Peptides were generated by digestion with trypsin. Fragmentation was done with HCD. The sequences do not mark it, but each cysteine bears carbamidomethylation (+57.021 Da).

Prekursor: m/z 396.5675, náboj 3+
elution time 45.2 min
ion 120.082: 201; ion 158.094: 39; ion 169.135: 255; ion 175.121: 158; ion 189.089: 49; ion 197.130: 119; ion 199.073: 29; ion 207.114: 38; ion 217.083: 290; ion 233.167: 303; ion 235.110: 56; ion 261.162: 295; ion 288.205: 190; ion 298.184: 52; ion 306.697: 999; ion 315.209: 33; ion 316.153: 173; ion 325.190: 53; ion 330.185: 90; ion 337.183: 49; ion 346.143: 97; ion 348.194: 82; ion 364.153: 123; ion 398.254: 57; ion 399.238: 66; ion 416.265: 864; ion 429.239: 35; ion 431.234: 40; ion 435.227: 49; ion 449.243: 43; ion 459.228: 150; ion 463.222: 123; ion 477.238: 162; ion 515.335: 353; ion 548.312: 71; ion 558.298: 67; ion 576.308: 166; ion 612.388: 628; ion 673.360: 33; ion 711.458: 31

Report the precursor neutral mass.
Neutral mass: 1186.681 Da; formula: (m/z − 1.00728) × 3.

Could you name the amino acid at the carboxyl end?
R, arginine.

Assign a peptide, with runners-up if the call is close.
IFSEVPVQLR
How sure: almost certain

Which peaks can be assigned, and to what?
- imm F, 120.082
- y1-NH3, 158.094
- internal-VP-CO, 169.135
- y1, 175.121
- internal-SE-CO, 189.089
- internal-VP, 197.130
- internal-SE-H2O, 199.073
- internal-FS-CO, 207.114
- internal-SE, 217.083
- a2, 233.167
- internal-FS, 235.110
- b2, 261.162
- y2, 288.205
- y5-NH3^2+, 298.184
- y5^2+, 306.697
- internal-SEV, 316.153
- internal-PVQ, 325.190
- b3-H2O, 330.185
- internal-FSE-H2O, 346.143
- b3, 348.194
- internal-FSE, 364.153
- y3-H2O, 398.254
- y3-NH3, 399.238
- y3, 416.265
- a4, 449.243
- b4-H2O, 459.228
- internal-FSEV, 463.222
- b4, 477.238
- y4, 515.335
- a5, 548.312
- b5-H2O, 558.298
- b5, 576.308
- y5, 612.388
- b6, 673.360
- y6, 711.458

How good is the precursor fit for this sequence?
The theoretical value, m/z 396.5643, yields a relative error of +8.1 ppm.